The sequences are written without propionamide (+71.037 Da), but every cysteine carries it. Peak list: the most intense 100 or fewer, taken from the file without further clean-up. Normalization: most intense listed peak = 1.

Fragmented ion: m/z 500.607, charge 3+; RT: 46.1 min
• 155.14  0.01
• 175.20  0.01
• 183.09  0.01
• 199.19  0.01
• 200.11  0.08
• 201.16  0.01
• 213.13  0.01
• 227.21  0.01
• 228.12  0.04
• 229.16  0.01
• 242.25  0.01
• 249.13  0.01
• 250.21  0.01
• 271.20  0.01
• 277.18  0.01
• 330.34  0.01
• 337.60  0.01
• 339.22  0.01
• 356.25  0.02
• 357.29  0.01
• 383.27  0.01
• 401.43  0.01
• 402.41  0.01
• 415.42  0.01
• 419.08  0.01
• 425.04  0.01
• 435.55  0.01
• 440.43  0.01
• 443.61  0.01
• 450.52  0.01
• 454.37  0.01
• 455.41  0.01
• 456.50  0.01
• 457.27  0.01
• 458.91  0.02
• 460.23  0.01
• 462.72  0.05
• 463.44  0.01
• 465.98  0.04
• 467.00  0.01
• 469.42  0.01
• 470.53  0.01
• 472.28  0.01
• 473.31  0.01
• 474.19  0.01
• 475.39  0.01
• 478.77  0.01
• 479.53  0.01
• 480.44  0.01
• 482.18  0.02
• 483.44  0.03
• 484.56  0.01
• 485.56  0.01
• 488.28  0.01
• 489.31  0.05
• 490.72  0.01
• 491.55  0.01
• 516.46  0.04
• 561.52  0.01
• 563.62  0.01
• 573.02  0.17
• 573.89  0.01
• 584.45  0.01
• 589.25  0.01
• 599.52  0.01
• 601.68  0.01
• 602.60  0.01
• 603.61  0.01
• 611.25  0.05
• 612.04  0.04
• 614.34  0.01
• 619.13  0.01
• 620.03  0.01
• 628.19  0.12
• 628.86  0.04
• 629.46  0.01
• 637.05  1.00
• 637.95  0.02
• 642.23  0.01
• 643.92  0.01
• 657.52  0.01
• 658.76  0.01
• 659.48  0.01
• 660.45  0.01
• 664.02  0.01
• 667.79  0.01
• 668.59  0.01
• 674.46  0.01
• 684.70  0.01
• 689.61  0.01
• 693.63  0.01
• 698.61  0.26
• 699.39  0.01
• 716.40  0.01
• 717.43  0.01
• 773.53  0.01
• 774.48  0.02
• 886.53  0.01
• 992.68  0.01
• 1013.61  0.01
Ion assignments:
m/z 516.46: y8 2+
m/z 573.02: y9 2+ +I
m/z 637.05: y10 2+ +Q
m/z 462.72: y11 3+ +I
m/z 228.12: b2 +NI
m/z 200.11: a2
m/z 628.19: y10-H2O 2+ or y10-NH3 2+
Sequence: NIQIDLEIEKER
Match confidence: 0.90
Modifications: none | Matched intensity: 60% | Bond coverage: 4 of 11 | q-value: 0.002 | Measured neutral mass: 1498.799 Da

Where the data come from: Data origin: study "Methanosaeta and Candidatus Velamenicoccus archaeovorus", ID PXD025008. Peptides were produced with trypsin as the protease. Run on LTQ Orbitrap Velos, fragmented with CID. Fragment m/z values are accurate only to about 0.5.